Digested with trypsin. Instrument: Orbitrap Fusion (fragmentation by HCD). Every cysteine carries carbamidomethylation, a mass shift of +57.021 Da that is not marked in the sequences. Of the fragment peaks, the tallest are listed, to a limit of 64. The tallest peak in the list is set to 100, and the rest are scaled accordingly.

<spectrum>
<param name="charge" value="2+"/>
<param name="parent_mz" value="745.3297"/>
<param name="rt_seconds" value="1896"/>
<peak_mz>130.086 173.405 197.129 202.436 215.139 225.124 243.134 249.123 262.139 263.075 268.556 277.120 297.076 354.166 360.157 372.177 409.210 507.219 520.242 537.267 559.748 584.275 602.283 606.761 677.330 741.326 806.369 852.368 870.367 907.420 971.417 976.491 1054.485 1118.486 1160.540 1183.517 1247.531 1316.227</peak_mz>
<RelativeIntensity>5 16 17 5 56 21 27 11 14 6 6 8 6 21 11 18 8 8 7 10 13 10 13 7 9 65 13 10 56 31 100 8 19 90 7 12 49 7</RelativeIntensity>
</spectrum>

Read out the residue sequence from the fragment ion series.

Since the precursor at m/z 745.3297 has charge 2+, its neutral mass is 1488.645 Da.

In the y series, reading runs from the C-terminus and begins at water plus a proton (19.018):
y2 262.139: +243.121 = possibly D + K, or R + S (order not shown)
y3 409.210: +147.071 = F
y4 537.267: +128.057 = Q
y6 741.326: +204.059 = possibly G + M(+15.99) (order not shown)
y7 870.367: +129.041 = E
y8 971.417: +101.050 = T
y9 1118.486: +147.069 = F
y10 1247.531: +129.045 = E
Step from the final y ion to the whole peptide (MH+): 242.12 = possibly E + L/I, or K + N, or N + Q (order not shown)

b series from the N-terminal end, starting value H+ (1.007):
b2 243.134: +242.127 = possibly E + L/I, or K + N (order not shown)
b3 372.177: +129.043 = E
b 806.369: +434.192 = a stretch that the mass alone does not identify

b 806.369 plus y 741.326 differs from the neutral mass plus two protons by 57.04 = G
b 806.369 plus y 537.267 differs from the neutral mass plus two protons by 147.02 = M(+15.99)

Reading, N- to C-terminus: {242.127}EFTEGM[+15.9949]QF{243.121} (unresolved stretches are given as masses).

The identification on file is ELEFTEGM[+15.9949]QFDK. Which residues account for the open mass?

EL accounts for the 242.127 gap (calc. 242.127).
DK accounts for the 243.121 gap (calc. 243.122).
Total: 1488.644 Da calculated, 1488.645 Da from the precursor.

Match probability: 99%
Ion assignments:
| m/z | ion |
|---|---|
| 130.086 | y1-NH3 |
| 215.139 | a2 |
| 225.124 | b2-H2O |
| 243.134 | b2 |
| 249.123 | int(FT) |
| 262.139 | y2 |
| 277.120 | int(EF) |
| 354.166 | b3-H2O |
| 372.177 | b3 |
| 409.210 | y3 |
| 520.242 | y4-NH3 |
| 537.267 | y4 |
| 559.748 | y9++ |
| 602.283 | b5-H2O |
| 677.330 | y6-CH4SO |
| 741.326 | y6 |
| 806.369 | b7 |
| 852.368 | y7-H2O |
| 870.367 | y7 |
| 907.420 | y8-CH4SO |
| 971.417 | y8 |
| 1054.485 | y9-CH4SO |
| 1118.486 | y9 |
| 1247.531 | y10 |